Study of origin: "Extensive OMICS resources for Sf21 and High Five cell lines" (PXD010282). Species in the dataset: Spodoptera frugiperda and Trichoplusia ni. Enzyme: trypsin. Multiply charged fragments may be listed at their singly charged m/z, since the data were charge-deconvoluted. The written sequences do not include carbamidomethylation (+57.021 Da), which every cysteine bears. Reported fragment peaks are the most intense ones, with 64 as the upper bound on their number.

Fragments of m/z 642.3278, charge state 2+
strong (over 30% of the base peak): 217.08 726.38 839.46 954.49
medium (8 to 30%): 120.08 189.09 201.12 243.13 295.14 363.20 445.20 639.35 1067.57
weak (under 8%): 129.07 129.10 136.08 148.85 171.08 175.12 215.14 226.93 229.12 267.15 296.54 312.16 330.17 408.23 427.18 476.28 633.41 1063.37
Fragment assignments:
* 175.12 = y1
* 363.20 = y3
* 476.28 = y4
* 639.35 = y5
* 726.38 = y6
* 839.46 = y7
* 954.49 = y8
* 1067.57 = y9
* 217.08 = b2
* 330.17 = b3
* 445.20 = b4
* 312.16 = b3-18
* 427.18 = b4-18
* 189.09 = a2
* 201.12 = internal-IS
* 215.14 = internal-IT
* 229.12 = internal-DL
* 136.08 = immonium Y
Candidate sequences:
#1 TDLDISYITSR (99%)
Modified residues: none
Calculated mass: 1282.6405 Da
Share of listed intensity explained: 83%
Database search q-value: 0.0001
Residues whose order the peaks leave open: T1-D2, T9-S10